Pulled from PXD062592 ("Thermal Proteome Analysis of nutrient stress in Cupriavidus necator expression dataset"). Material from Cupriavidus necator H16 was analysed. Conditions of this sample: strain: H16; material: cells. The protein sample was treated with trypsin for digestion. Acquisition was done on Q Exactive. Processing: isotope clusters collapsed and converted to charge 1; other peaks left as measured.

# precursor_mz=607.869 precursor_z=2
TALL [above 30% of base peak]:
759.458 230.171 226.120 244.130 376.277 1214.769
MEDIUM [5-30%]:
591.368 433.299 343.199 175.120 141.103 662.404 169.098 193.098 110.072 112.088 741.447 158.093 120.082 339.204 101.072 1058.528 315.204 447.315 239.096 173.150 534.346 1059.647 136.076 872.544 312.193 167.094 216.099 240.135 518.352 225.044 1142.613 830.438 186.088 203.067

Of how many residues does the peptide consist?
11 residues long.

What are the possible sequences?
* GSVVLPAGTGK(+229.16) (99%)

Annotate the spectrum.
y6 at 759.458 | whole tag at 230.171 | b3-H2O at 226.120 | b3 at 244.130 | y1 at 376.277 | y4 at 591.368 | y2 at 433.299 | b4 at 343.199 | int PA-CO at 141.103 | y5 at 662.404 | int PA at 169.098 | y6-H2O at 741.447 | int LPAG at 339.204 | a4 at 315.204 | y3 at 534.346 | y7 at 872.544 | int GTG at 216.099

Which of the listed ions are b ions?
b3 and b4.

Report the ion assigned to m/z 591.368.
The ion y4 gives the peak at m/z 591.368; it corresponds to the last 4 residues (GTGK), charge 1+.

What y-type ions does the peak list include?
y1, y2, y3, y4, y5, y6 and y7.

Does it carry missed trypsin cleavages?
The peptide contains none.